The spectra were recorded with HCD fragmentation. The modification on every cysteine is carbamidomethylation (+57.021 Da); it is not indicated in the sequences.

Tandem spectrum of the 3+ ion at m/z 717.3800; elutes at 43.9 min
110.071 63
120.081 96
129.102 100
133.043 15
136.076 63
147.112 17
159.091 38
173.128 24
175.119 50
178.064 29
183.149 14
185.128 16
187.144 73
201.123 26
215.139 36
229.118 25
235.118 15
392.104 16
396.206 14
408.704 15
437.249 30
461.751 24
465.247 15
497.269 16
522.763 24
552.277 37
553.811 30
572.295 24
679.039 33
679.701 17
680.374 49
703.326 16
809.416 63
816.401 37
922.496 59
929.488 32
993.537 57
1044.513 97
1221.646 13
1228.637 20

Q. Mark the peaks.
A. y1 = 175.119; y3 = 437.249; y4 = 552.277; y5 = 680.374; y6 = 809.416; y7 = 922.496; y7^2+ = 461.751; y8 = 993.537; y8^2+ = 497.269; y9^2+ = 553.811; y10 = 1221.646; y17^3+ = 679.039; b6 = 703.326; b7 = 816.401; b7^2+ = 408.704; b8 = 929.488; b8^2+ = 465.247; b9 = 1044.513; b9^2+ = 522.763; b11 = 1228.637; y6-H2O^2+ = 396.206; internal LA = 185.128; internal LT-CO = 187.144; internal LD-CO = 201.123; internal LT = 215.139; internal LD = 229.118; immonium C(cam) = 133.043; immonium Y = 136.076

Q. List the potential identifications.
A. DCRLTGLLDLALEKDYVR (99%)